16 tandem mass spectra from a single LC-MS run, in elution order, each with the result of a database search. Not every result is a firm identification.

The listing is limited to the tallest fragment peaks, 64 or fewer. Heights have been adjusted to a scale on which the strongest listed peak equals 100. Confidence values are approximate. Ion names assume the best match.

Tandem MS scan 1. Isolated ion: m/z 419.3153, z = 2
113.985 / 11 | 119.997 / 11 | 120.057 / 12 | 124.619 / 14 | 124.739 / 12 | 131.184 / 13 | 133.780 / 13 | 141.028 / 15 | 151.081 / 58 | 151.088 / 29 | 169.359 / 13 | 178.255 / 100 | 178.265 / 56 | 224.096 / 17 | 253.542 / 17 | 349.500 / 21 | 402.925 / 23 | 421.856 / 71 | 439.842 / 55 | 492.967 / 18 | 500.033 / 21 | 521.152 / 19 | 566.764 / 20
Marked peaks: no assignments
Ranked matches: none found
Measured neutral mass: 836.616 Da

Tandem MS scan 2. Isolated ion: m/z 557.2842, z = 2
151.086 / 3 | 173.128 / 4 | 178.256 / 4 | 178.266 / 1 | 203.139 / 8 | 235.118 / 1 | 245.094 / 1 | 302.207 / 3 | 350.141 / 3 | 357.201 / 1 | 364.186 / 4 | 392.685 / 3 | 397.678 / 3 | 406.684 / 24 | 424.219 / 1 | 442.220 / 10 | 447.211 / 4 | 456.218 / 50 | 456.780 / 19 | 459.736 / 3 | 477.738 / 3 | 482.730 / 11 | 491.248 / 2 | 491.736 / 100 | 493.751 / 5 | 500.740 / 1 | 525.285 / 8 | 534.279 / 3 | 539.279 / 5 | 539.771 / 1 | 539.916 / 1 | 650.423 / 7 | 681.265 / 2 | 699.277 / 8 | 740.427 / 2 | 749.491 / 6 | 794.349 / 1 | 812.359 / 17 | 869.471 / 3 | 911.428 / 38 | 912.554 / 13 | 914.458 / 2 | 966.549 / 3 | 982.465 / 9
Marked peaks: 203.139 = y2 +AL, 302.207 = y3 +V, 740.427 = y7, 869.471 = y8 +E, 245.094 = b2 +M[+15.9949]P, 699.277 = b6, 350.141 = b6^2, 812.359 = b7 +I, 406.684 = b7^2, 911.428 = b8 +V, 456.218 = b8^2, 982.465 = b9 +A, 491.736 = b9^2, 681.265 = b6-H2O, 794.349 = b7-H2O, 397.678 = b7-H2O^2, 447.211 = b8-H2O^2, 482.730 = b9-H2O^2, 525.285 = precursor-CH4SO^2
Ranked matches: {"M[+15.9949]PETSHIVAL": "99%"}
Modifications: oxidation on M1 | Share of listed intensity explained: 73% | Species: Homo sapiens | Measured neutral mass: 1112.554 Da

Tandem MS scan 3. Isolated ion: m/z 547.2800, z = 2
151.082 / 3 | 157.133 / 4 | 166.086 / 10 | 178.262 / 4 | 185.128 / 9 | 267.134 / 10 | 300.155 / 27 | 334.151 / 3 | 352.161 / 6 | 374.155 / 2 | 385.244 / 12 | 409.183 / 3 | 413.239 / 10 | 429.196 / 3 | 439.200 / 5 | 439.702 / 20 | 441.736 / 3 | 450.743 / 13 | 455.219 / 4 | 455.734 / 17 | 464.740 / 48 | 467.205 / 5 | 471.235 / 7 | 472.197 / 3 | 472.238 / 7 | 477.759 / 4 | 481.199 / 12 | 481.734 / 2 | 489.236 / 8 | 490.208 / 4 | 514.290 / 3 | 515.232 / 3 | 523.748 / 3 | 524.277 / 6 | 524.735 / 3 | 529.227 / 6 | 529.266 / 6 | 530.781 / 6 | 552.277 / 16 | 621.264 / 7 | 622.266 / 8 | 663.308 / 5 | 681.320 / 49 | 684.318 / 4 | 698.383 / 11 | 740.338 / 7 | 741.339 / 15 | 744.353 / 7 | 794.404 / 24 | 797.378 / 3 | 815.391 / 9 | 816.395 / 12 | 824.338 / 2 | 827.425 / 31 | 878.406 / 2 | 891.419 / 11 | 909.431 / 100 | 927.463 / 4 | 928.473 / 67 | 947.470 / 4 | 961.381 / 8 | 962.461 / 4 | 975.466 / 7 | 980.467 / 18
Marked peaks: 166.086 = y1 +F, 267.134 = y2 +T, 552.277 = y4 +RE, 681.320 = y5 +E, 794.404 = y6 +L, 909.431 = y7 +D, 455.219 = y7^2, 980.467 = y8 +A, 185.128 = b2 +IA, 300.155 = b3 +D, 413.239 = b4 +L, 698.383 = b6 +ER, 827.425 = b7 +E, 928.473 = b8 +T, 464.740 = b8^2, 663.308 = y5-H2O, 891.419 = y7-H2O, 962.461 = y8-H2O, 481.734 = y8-H2O^2, 455.734 = b8-H2O^2, 157.133 = a2, 385.244 = a4, 429.196 = int. ADLE
Ranked matches: {"IADLERETF": "99%"}
Modifications: none | Share of listed intensity explained: 66% | Species: Homo sapiens | Measured neutral mass: 1092.545 Da

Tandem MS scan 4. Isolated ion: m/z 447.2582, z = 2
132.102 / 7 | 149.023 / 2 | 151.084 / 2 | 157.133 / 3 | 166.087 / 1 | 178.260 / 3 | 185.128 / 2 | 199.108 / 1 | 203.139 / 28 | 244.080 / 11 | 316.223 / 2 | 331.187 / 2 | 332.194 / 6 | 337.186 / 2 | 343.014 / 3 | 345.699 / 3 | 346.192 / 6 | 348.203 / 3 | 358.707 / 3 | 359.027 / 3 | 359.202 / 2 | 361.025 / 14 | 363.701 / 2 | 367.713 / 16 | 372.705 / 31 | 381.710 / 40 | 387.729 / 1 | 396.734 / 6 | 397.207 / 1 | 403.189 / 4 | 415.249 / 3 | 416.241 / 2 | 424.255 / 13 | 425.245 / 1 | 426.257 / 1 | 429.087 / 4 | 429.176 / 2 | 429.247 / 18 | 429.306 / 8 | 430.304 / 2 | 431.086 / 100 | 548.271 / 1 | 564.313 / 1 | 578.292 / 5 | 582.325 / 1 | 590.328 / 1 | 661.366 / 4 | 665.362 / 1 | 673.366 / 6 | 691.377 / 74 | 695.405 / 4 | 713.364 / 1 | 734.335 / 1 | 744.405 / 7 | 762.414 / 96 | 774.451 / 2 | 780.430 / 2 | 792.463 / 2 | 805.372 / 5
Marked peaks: 132.102 = y1 +L, 203.139 = y2 +A, 316.223 = y3 +I, 582.325 = y5 +HE, 695.405 = y6 +L, 792.463 = y7 +P, 396.734 = y7^2, 199.108 = b2 +TP, 578.292 = b5 +LHE, 691.377 = b6 +I, 346.192 = b6^2, 762.414 = b7 +A, 381.710 = b7^2, 185.128 = y2-H2O, 564.313 = y5-H2O, 774.451 = y7-H2O, 387.729 = y7-H2O^2, 673.366 = b6-H2O, 337.186 = b6-H2O^2, 744.405 = b7-H2O, 372.705 = b7-H2O^2, 348.203 = int. PLH, 590.328 = int. PLHEI, 661.366 = int. PLHEIA
Ranked matches: {"TPLHEIAL": "99%"}
Modifications: none | Share of listed intensity explained: 58% | Species: Homo sapiens | Measured neutral mass: 892.502 Da

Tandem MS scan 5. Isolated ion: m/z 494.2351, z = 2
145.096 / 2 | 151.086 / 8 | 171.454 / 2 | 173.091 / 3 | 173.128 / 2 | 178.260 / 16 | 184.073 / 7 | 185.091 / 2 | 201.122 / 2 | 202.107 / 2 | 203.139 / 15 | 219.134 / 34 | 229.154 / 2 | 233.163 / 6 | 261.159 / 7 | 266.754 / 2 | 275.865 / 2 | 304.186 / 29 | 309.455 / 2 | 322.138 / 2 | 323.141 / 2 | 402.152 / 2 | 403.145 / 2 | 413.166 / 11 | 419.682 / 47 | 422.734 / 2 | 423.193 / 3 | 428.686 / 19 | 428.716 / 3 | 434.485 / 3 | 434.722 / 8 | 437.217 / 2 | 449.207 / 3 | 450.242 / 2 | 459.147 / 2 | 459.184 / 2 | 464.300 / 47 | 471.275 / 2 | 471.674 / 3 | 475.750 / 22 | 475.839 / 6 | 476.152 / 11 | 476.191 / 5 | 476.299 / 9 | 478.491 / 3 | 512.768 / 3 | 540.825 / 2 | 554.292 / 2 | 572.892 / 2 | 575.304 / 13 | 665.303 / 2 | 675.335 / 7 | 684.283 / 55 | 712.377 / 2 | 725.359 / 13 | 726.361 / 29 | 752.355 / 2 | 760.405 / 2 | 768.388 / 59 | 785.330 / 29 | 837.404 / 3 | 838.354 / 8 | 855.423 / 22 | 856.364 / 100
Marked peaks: 203.139 = y2 +AL, 304.186 = y3 +T, 575.304 = y6 +DGV, 413.166 = b4, 684.283 = b7 +DGV, 785.330 = b8 +T, 856.364 = b9 +A, 838.354 = b9-H2O, 185.091 = a2
Ranked matches: {"DPAEDGVTAL": "90%"}
Modifications: none | Share of listed intensity explained: 36% | Species: Homo sapiens | Measured neutral mass: 986.456 Da

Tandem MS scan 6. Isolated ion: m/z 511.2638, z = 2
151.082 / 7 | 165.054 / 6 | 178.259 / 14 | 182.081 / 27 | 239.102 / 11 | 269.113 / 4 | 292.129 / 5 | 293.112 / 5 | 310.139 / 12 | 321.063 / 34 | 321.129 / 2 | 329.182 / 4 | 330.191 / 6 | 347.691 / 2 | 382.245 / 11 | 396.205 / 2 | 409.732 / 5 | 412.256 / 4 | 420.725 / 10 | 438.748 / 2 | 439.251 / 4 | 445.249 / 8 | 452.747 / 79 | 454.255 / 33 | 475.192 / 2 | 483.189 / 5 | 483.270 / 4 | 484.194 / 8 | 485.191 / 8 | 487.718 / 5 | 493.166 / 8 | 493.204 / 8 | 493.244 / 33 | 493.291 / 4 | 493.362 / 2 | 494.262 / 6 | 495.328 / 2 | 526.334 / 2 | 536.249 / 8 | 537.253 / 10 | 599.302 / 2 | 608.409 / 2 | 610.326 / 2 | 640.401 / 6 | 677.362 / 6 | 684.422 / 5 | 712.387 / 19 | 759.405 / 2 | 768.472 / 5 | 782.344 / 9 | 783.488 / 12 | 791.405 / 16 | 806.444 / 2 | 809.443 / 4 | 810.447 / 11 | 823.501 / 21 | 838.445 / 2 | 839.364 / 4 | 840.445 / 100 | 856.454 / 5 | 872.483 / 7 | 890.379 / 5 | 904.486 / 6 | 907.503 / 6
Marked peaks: 182.081 = y1 +Y, 310.139 = y2 +Q, 599.302 = b6, 712.387 = b7 +I, 840.445 = b8 +Q, 292.129 = y2-H2O, 293.112 = y2-NH3, 494.262 = b5-H2O, 329.182 = int. SIQ
Ranked matches: {"IPDSVSIQY": "80%"}
Measured neutral mass: 1020.513 Da

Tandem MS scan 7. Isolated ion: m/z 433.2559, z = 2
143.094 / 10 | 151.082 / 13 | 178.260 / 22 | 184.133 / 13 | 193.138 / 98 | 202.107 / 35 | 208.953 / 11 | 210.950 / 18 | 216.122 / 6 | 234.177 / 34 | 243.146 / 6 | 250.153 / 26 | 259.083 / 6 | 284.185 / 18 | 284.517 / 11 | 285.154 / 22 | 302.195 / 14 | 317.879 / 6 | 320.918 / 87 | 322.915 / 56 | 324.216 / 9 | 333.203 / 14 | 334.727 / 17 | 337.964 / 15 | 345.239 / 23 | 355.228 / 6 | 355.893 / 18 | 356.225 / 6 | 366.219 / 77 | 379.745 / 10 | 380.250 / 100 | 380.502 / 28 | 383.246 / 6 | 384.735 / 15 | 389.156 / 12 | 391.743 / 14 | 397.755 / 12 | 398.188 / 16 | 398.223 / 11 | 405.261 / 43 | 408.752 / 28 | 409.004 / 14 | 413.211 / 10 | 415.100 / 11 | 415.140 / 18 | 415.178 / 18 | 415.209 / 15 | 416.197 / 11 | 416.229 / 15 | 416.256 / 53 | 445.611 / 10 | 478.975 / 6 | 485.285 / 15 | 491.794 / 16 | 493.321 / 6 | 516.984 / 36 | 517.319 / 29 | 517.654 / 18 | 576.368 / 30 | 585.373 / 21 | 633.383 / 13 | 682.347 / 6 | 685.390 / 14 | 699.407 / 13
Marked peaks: no assignments
Ranked matches: unassigned
Measured neutral mass: 864.497 Da

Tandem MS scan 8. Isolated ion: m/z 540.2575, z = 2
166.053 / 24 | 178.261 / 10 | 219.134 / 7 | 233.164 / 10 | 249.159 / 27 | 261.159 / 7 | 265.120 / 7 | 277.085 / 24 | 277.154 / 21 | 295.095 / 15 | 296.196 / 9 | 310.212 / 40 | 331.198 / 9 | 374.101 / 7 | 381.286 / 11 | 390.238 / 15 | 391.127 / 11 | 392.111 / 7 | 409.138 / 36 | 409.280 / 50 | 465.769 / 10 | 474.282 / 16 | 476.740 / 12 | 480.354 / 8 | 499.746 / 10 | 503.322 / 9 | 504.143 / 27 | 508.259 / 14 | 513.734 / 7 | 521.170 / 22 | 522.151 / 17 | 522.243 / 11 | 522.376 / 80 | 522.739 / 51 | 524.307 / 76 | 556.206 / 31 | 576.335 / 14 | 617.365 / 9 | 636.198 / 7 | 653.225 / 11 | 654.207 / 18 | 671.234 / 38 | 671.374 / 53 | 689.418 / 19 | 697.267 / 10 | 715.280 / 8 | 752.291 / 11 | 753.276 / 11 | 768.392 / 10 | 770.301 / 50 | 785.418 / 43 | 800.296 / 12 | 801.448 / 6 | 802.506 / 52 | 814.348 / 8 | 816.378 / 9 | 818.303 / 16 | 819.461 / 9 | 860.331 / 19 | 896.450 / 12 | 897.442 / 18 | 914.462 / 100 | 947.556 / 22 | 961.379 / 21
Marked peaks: 166.053 = y1 +M[+15.9949], 295.095 = y2 +E, 409.138 = y3 +N, 556.206 = y4 +F, 671.234 = y5 +D, 770.301 = y6 +V, 310.212 = b3 +LPV, 409.280 = b4 +V, 524.307 = b5 +D, 671.374 = b6 +F, 785.418 = b7 +N, 914.462 = b8 +E, 277.085 = y2-H2O, 391.127 = y3-H2O, 392.111 = y3-NH3, 653.225 = y5-H2O, 654.207 = y5-NH3, 752.291 = y6-H2O, 753.276 = y6-NH3, 768.392 = b7-NH3, 896.450 = b8-H2O, 897.442 = b8-NH3, 381.286 = a4, 508.259 = precursor-CH4SO^2, 296.196 = int. PVV
Ranked matches: {"LPVVDFNEM[+15.9949]": "90%", "PLVVDFNEM[+15.9949]": "10%"}
These differ by one swap of neighbours.
Modifications: oxidation on M9 | Share of listed intensity explained: 53% | Species: Homo sapiens | Measured neutral mass: 1078.500 Da

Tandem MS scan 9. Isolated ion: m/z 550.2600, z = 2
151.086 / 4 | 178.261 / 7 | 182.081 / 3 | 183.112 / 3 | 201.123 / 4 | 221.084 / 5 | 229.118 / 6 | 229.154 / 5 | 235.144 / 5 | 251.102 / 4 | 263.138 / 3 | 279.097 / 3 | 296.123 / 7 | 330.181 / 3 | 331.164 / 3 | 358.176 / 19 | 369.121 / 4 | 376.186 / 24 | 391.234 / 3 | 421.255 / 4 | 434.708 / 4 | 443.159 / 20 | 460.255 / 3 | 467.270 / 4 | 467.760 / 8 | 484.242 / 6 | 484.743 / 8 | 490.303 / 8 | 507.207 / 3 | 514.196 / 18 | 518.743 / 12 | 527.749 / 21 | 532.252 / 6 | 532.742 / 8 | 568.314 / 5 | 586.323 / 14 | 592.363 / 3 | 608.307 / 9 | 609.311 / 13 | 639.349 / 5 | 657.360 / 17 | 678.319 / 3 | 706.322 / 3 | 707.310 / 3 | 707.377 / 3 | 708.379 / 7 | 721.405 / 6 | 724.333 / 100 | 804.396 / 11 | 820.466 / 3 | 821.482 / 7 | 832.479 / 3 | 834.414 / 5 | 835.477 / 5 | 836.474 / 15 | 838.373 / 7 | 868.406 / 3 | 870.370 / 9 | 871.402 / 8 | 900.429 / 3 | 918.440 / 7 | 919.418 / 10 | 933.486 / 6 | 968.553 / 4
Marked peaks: 182.081 = y1 +Y, 296.123 = y2 +N, 443.159 = y3 +M[+15.9949], 514.196 = y4 +A, 724.333 = y6 +PL, 871.402 = y7 +F, 229.118 = b2 +EV, 376.186 = b3 +F, 586.323 = b5 +PL, 657.360 = b6 +A, 804.396 = b7 +M[+15.9949], 918.440 = b8 +N, 279.097 = y2-NH3, 707.310 = y6-NH3, 358.176 = b3-H2O, 568.314 = b5-H2O, 639.349 = b6-H2O, 900.429 = b8-H2O, 201.123 = a2
Ranked matches: {"EVFPLAM[+15.9949]NY": "99%"}
Modifications: oxidation on M7 | Share of listed intensity explained: 51% | Measured neutral mass: 1098.505 Da
Further peaks fit a co-eluting peptide: VYKVPPFTF (2+), giving 263.138 = b2, 391.234 = b3, 490.303 = b4, 608.307 = y5, 707.377 = y6

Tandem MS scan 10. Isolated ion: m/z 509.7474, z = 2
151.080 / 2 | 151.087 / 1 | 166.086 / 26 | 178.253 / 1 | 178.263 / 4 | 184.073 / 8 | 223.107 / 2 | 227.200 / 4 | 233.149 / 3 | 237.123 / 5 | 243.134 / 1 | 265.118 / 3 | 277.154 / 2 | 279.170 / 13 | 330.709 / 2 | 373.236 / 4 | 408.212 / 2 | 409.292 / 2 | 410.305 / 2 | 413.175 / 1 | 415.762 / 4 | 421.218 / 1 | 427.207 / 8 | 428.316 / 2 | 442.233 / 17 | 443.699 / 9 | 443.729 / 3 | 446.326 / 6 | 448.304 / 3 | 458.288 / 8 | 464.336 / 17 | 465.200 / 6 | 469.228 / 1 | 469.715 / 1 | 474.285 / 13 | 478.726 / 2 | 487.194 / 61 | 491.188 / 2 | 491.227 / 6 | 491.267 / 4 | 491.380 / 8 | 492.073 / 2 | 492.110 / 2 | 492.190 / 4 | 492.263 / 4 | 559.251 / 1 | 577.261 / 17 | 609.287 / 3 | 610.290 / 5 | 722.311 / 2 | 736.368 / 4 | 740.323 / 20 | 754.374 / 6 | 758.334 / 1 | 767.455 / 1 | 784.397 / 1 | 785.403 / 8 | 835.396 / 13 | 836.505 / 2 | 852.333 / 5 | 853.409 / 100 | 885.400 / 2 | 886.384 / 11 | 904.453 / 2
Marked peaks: 166.086 = y1 +F, 279.170 = y2 +I, 442.233 = y3 +Y, 754.374 = y6 +PNT, 265.118 = b2 +TY, 577.261 = b5 +PNT, 740.323 = b6 +Y, 853.409 = b7 +I, 736.368 = y6-H2O, 559.251 = b5-H2O, 722.311 = b6-H2O, 835.396 = b7-H2O, 237.123 = a2, 277.154 = int. YI
Ranked matches: {"TYPNTYIF": "99%"}
Modifications: none | Share of listed intensity explained: 47% | Species: Homo sapiens | Measured neutral mass: 1017.480 Da

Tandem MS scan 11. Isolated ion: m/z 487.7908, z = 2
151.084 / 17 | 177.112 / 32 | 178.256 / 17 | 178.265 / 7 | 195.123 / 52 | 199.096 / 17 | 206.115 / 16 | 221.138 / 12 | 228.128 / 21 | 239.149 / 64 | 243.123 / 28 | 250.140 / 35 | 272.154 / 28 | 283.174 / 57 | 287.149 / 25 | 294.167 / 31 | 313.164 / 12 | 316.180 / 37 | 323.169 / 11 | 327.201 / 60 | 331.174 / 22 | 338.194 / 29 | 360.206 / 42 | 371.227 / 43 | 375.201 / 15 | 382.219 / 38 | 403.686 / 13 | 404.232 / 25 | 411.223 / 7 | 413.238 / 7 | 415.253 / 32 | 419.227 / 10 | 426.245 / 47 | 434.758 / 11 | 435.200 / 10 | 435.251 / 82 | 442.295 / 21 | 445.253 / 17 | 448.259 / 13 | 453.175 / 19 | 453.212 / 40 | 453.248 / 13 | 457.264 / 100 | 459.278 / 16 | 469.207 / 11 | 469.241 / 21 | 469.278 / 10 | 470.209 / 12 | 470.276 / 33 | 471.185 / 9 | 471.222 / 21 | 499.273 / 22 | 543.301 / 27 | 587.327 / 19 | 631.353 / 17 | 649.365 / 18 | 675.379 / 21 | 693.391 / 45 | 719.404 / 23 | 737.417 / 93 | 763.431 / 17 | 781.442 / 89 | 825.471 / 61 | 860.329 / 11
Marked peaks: no assignments
Ranked matches: none found
Measured neutral mass: 973.567 Da

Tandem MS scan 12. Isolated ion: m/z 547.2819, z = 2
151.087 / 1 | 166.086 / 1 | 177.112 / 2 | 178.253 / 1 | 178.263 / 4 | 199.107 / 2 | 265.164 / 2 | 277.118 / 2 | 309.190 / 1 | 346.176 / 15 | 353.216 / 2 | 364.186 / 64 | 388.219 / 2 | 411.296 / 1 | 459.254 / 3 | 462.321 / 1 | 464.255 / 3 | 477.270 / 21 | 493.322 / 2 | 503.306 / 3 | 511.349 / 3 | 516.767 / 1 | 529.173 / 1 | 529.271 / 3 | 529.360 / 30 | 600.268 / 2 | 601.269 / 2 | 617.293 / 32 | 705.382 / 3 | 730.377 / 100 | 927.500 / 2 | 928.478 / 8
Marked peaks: 166.086 = y1 +F, 364.186 = y3 +PT, 477.270 = y4 +I, 705.382 = y6 +EV, 617.293 = b5, 730.377 = b6 +I, 928.478 = b8 +PT, 346.176 = y3-H2O, 600.268 = b5-NH3, 199.107 = int. PT
Ranked matches: {"YPQEVIPTF": "99%"}
Modifications: none | Share of listed intensity explained: 77% | Species: Homo sapiens | Measured neutral mass: 1092.549 Da

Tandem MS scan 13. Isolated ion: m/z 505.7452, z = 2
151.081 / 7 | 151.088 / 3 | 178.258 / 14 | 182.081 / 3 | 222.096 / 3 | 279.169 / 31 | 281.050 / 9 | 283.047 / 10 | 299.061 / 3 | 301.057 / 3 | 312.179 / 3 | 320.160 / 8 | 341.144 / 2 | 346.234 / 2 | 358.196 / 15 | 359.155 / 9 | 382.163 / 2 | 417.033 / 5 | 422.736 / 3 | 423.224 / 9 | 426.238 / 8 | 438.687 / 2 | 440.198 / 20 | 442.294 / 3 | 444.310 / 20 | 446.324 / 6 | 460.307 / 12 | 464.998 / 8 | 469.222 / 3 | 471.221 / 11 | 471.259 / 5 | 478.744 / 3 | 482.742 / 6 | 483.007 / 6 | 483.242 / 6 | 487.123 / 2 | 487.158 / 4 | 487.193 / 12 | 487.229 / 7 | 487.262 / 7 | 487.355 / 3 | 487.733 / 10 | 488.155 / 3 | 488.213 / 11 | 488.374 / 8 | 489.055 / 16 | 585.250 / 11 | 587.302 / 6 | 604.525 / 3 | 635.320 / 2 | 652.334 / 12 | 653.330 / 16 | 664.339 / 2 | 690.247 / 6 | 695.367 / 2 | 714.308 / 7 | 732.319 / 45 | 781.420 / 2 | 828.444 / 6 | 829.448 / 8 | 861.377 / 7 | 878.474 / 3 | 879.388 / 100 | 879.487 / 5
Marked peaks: 279.169 = y2 +FL, 426.238 = y3 +F, 652.334 = y5 +PE, 359.155 = b4, 585.250 = b6 +PE, 732.319 = b7 +F, 879.388 = b8 +F, 341.144 = b4-H2O, 714.308 = b7-H2O, 861.377 = b8-H2O
Ranked matches: {"SPSSPEFFL": "99%"}
Modifications: none | Share of listed intensity explained: 39% | Species: Homo sapiens | Measured neutral mass: 1009.476 Da

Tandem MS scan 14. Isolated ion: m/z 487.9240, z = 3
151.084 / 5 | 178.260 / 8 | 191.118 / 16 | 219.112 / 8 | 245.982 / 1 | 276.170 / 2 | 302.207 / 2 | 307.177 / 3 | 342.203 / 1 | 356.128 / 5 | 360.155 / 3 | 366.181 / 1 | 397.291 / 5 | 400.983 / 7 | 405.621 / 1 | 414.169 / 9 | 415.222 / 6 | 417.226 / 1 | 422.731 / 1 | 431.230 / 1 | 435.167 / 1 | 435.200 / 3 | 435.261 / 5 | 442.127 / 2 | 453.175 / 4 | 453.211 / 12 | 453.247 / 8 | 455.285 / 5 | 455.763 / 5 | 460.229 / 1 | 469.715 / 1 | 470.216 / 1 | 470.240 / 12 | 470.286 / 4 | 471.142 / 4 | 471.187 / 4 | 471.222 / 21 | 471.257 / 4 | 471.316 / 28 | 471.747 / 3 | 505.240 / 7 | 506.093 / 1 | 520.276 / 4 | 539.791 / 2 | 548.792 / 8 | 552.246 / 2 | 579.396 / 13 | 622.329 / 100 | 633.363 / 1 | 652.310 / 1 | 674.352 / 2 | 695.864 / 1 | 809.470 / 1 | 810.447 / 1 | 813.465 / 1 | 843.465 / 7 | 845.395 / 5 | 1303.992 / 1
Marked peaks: 813.465 = y6, 455.763 = y7^2 +P, 548.792 = y9^2 +EG, 622.329 = y10^2 +F, 415.222 = y10^3, 695.864 = y11^2 +F, 219.112 = b2 +AF, 366.181 = b3 +F, 552.246 = b5 +EG, 276.170 = y2-H2O, 539.791 = y9-H2O^2, 191.118 = a2
Ranked matches: {"AFFEGPPFKFKF": "90%"}
Modifications: none | Share of listed intensity explained: 41% | Species: Homo sapiens | Measured neutral mass: 1460.750 Da

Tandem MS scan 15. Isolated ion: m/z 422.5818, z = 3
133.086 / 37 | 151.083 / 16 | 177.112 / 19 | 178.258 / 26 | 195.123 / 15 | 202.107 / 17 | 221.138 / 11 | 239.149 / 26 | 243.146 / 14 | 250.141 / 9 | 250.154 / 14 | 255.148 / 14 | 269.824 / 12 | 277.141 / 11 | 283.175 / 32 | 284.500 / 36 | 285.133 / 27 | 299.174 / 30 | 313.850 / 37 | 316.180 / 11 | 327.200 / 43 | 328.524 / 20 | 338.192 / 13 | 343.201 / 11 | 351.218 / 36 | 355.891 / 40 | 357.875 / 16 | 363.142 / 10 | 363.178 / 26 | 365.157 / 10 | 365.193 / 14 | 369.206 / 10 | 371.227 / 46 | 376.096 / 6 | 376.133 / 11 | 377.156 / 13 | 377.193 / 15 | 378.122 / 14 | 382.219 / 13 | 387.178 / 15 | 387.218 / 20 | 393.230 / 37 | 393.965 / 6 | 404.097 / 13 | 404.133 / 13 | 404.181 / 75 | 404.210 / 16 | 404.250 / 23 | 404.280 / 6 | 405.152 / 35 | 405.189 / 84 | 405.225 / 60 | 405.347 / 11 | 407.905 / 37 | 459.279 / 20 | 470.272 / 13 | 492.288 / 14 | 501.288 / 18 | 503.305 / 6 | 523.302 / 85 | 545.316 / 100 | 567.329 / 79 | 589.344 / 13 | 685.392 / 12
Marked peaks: no assignments
Ranked matches: unidentified
Measured neutral mass: 1264.724 Da

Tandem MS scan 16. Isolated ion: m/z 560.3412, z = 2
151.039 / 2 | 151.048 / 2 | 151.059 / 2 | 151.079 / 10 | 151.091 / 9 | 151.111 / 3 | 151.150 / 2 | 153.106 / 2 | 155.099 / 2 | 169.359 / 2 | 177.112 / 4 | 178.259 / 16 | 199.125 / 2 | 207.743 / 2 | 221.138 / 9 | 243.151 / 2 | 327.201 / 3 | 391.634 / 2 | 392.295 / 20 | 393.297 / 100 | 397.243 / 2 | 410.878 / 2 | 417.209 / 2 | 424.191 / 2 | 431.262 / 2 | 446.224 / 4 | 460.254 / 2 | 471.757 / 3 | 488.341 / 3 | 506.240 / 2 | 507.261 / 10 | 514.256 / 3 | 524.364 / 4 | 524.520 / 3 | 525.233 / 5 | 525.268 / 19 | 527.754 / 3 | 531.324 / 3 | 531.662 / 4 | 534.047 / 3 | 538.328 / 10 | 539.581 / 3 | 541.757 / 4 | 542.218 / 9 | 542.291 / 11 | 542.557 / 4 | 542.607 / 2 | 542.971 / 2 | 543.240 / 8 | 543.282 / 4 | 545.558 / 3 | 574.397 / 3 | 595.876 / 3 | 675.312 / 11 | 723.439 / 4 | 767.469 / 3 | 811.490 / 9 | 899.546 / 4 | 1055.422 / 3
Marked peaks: no assignments
Ranked matches: unknown
Measured neutral mass: 1118.668 Da

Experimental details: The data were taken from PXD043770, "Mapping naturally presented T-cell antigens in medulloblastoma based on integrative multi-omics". The biological material was derived from Homo sapiens. Conditions of this sample: material: brain tumor tissue; clinical group: medulloblastoma; extract: HLA class I immunoprecipitation (W6/32). Prep note: protease digestion skipped. Fragmentation: CID; instrument: Orbitrap Fusion Lumos.